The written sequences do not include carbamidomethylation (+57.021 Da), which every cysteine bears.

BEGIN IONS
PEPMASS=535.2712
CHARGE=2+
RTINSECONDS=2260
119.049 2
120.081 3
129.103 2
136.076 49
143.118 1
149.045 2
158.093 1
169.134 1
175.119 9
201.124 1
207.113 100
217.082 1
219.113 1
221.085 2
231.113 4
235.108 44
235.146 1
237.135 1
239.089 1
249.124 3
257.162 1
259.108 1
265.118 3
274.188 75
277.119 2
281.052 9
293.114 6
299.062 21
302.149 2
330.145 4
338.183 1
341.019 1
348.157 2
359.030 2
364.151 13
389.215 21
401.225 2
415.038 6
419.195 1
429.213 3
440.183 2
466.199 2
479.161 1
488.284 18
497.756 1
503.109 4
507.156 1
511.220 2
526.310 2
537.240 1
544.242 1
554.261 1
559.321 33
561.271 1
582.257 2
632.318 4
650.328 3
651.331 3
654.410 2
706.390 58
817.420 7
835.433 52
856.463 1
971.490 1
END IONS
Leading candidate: AYEFAVDVR
ID confidence: very strong
Modified residues: none; Elemental formula: C49H72N12O15; Calculated mass: 1068.5240 Da; Mass error: +3.6 ppm; Source protein: Heat shock protein beta-7 (HSPB7, Q9UBY9); Organism: Homo sapiens; Stretches of unproven order: A1-Y2
Identified fragments: immonium F at 120.08, immonium Y at 136.08, y1-NH3 at 158.09, y1 at 175.12, a2 at 207.11, internal-FA at 219.11, b2 at 235.11, internal-EF-CO at 249.12, y2-NH3 at 257.16, internal-EF-H2O at 259.11, internal-YE-CO at 265.12, y2 at 274.19, internal-EF at 277.12, internal-YE at 293.11, internal-EFA-H2O at 330.15, internal-EFA at 348.16, b3 at 364.15, y3 at 389.22, internal-YEF at 440.18, y4 at 488.28, b4 at 511.22, a5 at 554.26, y5 at 559.32, b5 at 582.26, y6 at 706.39, y7-H2O at 817.42, y7 at 835.43

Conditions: The sample comes from Homo sapiens. Precursor fragmentation: HCD.